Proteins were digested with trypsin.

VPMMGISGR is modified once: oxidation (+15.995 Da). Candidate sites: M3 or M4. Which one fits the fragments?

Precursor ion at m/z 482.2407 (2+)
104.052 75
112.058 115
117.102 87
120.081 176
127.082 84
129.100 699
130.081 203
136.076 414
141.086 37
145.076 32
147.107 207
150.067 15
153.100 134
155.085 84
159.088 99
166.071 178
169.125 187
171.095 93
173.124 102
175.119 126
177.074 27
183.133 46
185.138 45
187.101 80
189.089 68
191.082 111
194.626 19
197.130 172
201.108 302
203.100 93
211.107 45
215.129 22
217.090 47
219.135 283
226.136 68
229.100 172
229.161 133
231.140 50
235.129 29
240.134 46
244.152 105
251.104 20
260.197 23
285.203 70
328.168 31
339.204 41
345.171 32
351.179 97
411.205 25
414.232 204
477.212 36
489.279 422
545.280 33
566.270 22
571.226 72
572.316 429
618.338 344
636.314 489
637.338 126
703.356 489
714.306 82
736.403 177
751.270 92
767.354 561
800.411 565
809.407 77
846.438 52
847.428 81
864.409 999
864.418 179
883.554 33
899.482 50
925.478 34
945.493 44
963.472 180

Evidence: b3 at 328.168 and y6 at 636.314. Fits M4. Does not fit M3. The peptide is VPMM[+15.9949]GISGR; the site is M4.

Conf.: high
Peak labels: y8 at 864.41 | y8-CH4SO at 800.41 | y7 at 767.35 | y7-CH4SO at 703.36 | y6 at 636.31 | y6-CH4SO at 572.32 | y5 at 489.28 | precursor at 963.47 | b2 at 197.13 | y1 at 175.12 | immonium M at 104.05 | b3 at 328.17 | b4-CH4SO at 411.21